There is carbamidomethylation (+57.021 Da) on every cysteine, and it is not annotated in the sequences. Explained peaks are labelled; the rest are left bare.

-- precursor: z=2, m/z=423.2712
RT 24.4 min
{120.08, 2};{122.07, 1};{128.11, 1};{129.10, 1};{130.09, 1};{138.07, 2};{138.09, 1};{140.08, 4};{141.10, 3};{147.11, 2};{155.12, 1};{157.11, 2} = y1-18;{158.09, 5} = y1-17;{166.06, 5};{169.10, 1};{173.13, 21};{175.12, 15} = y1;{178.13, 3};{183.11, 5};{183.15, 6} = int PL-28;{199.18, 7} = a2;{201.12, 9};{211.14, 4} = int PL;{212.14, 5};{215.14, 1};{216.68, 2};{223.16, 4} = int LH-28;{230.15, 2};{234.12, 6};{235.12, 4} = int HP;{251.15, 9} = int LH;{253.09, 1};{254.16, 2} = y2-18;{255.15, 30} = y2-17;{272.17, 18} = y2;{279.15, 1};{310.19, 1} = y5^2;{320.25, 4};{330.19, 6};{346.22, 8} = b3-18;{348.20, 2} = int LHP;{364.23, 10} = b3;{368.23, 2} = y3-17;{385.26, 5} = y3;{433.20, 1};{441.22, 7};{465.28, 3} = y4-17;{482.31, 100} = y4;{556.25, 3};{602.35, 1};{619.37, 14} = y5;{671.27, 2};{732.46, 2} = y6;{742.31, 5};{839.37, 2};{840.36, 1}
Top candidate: ILHPLPR
Probability correct: 99%
PTMs: none
Elemental formula: C40H68N12O8
Calculated mass: 844.5283 Da
Precursor error: -0.5 ppm
Bond coverage: 6 of 6
Taxon: Proteus mirabilis
Precursor neutral mass: 844.528 Da
Order not fixed by the main ion series: none

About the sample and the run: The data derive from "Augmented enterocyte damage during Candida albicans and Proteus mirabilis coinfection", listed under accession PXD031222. The study covers Candida albicans and Proteus mirabilis HI4320. Conditions of this sample: strain: HI4320; medium: KBM cell culture medium; treatment: none (unconditioned medium); time: 5 h. Peptides were generated by digestion with trypsin. Spectrometer: Q Exactive HF.